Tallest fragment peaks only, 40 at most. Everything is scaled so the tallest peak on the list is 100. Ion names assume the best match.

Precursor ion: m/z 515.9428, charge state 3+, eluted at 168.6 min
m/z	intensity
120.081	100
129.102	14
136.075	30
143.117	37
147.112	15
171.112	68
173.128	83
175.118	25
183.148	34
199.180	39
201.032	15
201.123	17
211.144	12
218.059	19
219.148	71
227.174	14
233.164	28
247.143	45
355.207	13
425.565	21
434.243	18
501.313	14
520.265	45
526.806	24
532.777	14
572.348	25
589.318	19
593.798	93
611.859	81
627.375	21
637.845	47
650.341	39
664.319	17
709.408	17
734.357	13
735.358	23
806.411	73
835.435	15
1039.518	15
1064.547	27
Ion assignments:
y1 +R: 175.12
y5: 501.31
y6 +A: 572.35
y7 +H: 709.41
y7^2: 355.21
y9^2 +GT: 434.24
y11 +GD: 1039.52
y11^2: 520.27
y12^2 +F: 593.80
y13^2 +I: 650.34
b2 +VF: 247.14
a2: 219.15
immonium F: 120.08
Best hit: VFIFGDGTHALAAAR
Certainty: very strong
Competing matches: none
Mods: none | Elemental formula: C71H108N20O19 | Error: -2.2 ppm | Matched intensity: 39% | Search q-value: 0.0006 | Neutral mass: 1544.807 Da | Stretches of unproven order: V1-F2, G5-D6, G7-T8, L11-A14

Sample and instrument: The sample: organism: Synechococcus; treatment: cyanophage infection. Cleaved with trypsin. MS2 spectra: HCD, acquired on Q Exactive.